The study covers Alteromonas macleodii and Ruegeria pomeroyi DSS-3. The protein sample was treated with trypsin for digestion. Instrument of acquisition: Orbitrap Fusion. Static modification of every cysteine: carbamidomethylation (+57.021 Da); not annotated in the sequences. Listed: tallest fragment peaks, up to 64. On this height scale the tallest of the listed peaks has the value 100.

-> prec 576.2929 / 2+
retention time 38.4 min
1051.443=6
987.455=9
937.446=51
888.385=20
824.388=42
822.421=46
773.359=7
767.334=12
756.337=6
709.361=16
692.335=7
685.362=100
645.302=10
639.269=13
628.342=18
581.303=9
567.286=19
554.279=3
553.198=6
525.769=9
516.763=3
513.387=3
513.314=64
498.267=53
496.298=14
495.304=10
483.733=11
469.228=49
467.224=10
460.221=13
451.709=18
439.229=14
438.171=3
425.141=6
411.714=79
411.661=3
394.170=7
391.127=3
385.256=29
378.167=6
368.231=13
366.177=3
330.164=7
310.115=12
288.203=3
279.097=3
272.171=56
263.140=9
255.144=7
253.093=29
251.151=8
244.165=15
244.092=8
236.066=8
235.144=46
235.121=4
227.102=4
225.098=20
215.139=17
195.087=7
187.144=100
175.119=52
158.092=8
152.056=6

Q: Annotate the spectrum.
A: 175.119 [y1 +R] | 288.203 [y2 +L] | 385.256 [y3 +P] | 513.314 [y4 +Q] | 628.342 [y5 +D] | 685.362 [y6 +G] | 822.421 [y7 +H] | 411.714 [y7^2] | 937.446 [y8 +D] | 469.228 [y8^2] | 525.769 [y9^2 +L] | 215.139 [b2 +TL] | 330.164 [b3 +D] | 467.224 [b4 +H] | 639.269 [b6 +GD] | 767.334 [b7 +Q] | 158.092 [y1-NH3] | 368.231 [y3-NH3] | 495.304 [y4-H2O] | 460.221 [y8-H2O^2] | 516.763 [y9-H2O^2] | 187.144 [a2] | 439.229 [a4] | 567.286 [precursor-H2O^2] | 195.087 [int HG] | 225.098 [int DH-CO] | 244.092 [int DQ] | 253.093 [int DH] | 310.115 [int DHG] | 366.177 [int LDH] | 425.141 [int DHGD] | 438.171 [int HGDQ]

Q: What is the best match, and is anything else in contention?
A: TLDHGDQPLR
Probability correct: 99%
Next best: -

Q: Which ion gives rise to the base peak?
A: The peak at m/z 685.362 is assigned to y6, which represents the last 6 residues (GDQPLR), charge 1+.

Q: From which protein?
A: Hedgehog/Intein (Hint) domain-containing protein (SPO2161, Q5LRG7, Ruegeria pomeroyi), residues 189 to 198.

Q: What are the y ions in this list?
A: y1, y2, y3, y4, y5, y6, y7, y8 and y9.

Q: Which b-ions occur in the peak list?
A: b2, b3, b4, b6 and b7.